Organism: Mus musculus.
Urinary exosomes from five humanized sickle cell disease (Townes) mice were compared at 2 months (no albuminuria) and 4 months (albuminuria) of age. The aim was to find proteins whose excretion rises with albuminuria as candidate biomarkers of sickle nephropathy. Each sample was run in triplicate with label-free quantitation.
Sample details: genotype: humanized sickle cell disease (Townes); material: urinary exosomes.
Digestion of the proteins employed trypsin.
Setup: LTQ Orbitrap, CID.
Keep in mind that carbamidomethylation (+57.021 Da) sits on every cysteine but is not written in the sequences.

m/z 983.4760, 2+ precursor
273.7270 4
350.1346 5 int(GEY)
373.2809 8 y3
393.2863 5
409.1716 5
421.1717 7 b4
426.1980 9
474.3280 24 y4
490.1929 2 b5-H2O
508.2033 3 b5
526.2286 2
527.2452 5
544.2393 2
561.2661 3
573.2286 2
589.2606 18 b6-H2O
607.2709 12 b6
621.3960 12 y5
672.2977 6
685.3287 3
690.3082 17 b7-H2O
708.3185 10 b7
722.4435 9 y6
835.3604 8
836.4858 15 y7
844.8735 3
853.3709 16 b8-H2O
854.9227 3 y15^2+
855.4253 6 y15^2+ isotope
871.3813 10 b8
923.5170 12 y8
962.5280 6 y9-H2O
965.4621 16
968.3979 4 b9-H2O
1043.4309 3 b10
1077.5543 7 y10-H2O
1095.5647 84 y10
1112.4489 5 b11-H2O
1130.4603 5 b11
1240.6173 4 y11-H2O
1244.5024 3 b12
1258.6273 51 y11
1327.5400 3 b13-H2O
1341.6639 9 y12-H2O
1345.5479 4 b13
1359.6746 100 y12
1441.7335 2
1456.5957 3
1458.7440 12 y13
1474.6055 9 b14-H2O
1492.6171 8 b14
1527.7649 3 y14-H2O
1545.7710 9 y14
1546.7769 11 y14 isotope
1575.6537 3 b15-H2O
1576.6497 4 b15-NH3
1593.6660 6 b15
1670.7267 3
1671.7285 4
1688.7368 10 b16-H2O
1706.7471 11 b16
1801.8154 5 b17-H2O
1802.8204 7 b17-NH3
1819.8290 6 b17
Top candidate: AGEYSVTYDGSNTFTILK [firm]
Modifications: none
Calculated monoisotopic mass: 1964.9367 Da
Precursor error: +0.4 ppm
Matched intensity: 87%
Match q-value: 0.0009
Protein: Major urinary protein 20 (Mup20, Q5FW60)
Position in protein: 96-113
Protein's organism: Mus musculus
Residues whose order the peaks leave open: A1-E3, D9-G10